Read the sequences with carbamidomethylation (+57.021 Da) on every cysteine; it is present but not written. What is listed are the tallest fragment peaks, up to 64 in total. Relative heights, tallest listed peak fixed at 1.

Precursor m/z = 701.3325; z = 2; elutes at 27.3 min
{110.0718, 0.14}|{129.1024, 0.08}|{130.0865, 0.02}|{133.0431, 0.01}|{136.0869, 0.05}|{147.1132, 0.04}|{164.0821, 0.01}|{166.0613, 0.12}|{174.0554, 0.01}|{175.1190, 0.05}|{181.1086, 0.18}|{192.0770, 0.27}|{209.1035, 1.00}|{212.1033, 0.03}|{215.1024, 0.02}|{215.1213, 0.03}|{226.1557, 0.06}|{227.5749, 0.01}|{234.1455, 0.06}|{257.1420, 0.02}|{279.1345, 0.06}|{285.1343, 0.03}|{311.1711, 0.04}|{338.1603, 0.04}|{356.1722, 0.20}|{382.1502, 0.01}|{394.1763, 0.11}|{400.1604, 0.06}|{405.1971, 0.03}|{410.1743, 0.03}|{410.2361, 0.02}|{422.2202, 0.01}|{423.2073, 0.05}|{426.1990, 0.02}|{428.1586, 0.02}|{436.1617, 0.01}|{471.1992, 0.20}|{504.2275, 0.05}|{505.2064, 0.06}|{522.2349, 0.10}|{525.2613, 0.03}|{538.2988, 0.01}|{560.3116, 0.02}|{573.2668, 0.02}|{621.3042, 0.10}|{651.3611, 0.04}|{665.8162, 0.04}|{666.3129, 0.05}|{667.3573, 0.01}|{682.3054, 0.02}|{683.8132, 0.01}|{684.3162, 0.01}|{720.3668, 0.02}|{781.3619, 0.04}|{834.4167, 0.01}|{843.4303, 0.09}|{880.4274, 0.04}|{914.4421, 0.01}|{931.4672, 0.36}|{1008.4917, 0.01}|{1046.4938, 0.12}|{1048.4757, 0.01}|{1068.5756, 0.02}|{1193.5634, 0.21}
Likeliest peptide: AHFDPNVVQCSK (0.99)
PTMs: only the fixed ones
Chemical formula: C60H92N18O19S
Calculated mass: 1400.6507 Da
Mass error: -0.2 ppm
Intensity explained: 75%
Bond coverage: 11 of 11
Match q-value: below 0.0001
Organism: Paracoccus denitrificans
Residues whose order the peaks leave open: none
Labelled peaks:
110.07: H immonium
129.10: y1-H2O
130.09: y1-NH3
133.04: C(cam) immonium
147.11: y1
181.11: a2
209.10: b2
212.10: internal PN
234.15: y2
257.14: internal HF-CO
285.13: internal HF
311.17: internal PNV
338.16: b3-H2O
356.17: b3
394.18: y3
400.16: internal HFD
426.20: internal DPNV
471.20: b4
504.23: y4-H2O
505.21: y4-NH3
522.23: y4
538.30: internal PNVVQ
621.30: y5
665.82: y11++
666.31: y11++ M+1
720.37: y6
781.36: b7
834.42: y7
880.43: b8
914.44: y8-NH3
931.47: y8
1008.49: b9
1046.49: y9
1193.56: y10

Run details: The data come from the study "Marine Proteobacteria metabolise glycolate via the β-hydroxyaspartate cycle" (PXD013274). Sample source (organism): Paracoccus denitrificans PD1222. Mid-exponential cells in minimal medium with succinate or glycolate; SDS lysis with heat and sonication, TCEP reduction, iodoacetamide alkylation, SP3 cleanup, trypsin digestion, C18 desalting; LC-MS/MS on Q Exactive. Conditions of this sample: strain: PD1222; material: cells; time: mid-exponential phase; extract: SDS lysate, tryptic peptides (SP3). The digesting enzyme was trypsin. Instrument = Q Exactive.